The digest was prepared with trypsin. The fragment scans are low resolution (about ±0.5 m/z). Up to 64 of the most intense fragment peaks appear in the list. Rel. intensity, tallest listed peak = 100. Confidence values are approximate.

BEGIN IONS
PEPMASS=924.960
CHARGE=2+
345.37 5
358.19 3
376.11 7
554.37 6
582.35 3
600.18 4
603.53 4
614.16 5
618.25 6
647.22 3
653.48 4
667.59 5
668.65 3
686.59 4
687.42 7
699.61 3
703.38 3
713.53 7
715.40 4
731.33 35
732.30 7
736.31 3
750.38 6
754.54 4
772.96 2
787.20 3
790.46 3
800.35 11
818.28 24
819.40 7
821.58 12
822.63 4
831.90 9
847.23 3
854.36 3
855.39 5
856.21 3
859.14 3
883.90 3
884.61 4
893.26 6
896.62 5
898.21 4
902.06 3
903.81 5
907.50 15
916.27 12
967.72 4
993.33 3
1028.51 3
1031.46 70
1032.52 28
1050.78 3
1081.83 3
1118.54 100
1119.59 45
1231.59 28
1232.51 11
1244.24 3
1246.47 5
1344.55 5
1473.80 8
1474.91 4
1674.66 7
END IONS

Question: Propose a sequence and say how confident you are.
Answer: {"M(ox)EVELLSPIAM(ox)EEGLR": "99%"}

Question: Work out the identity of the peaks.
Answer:
1118.54,y10
1031.46,y9
1119.59,y10 iso1
731.33,b6
1231.59,y11
1032.52,y9 iso1
818.28,b7
821.58,y7
1232.51,y11 iso1
800.35,b7-H2O
1473.80,y13
819.40,b7 iso1
376.11,b3
1674.66,b15
750.38,y6
618.25,b5
1246.47,b11
600.18,b5-H2O
1474.91,y13 iso1
822.63,y7 iso1
1028.51,b9
358.19,b3-H2O
790.46,a7
703.38,a6